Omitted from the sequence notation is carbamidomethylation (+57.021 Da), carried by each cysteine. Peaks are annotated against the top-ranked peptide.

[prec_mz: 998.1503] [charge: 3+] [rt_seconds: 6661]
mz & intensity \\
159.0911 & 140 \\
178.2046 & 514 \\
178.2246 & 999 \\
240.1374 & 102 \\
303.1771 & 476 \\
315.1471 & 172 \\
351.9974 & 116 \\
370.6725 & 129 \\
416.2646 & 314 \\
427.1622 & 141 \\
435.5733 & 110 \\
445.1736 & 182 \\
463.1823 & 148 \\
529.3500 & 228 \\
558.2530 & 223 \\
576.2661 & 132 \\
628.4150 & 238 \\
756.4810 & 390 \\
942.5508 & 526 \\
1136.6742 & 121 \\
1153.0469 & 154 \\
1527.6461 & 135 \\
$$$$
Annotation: 303.1771 is y3 +GAR, 416.2646 is y4 +I, 529.3500 is y5 +I, 628.4150 is y6 +V, 756.4810 is y7 +Q, 942.5508 is y8 +W, 463.1823 is b4, 576.2661 is b5 +L, 445.1736 is b4-H2O, 558.2530 is b5-H2O, 315.1471 is int(WQ), 159.0911 is W immonium
Best hit: (pyro)-QYTSLLGK(gg)MNSEEEDEVWQVIIGAR (prob. 0.90)
Modifications: cyclisation to pyroglutamate on the N-terminus and a diglycine remnant of ubiquitin on K8; Formula: C130H202N34O45S; Calculated mass: 2991.4284 Da; Mass error: +0.2 ppm; Matched intensity: 56%; Bond coverage: 8 of 24

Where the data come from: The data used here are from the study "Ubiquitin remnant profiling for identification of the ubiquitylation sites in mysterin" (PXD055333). This sample is of Homo sapiens origin. Digestion of the proteins employed trypsin. Mass spectrometer Orbitrap Fusion Lumos, fragmentation HCD.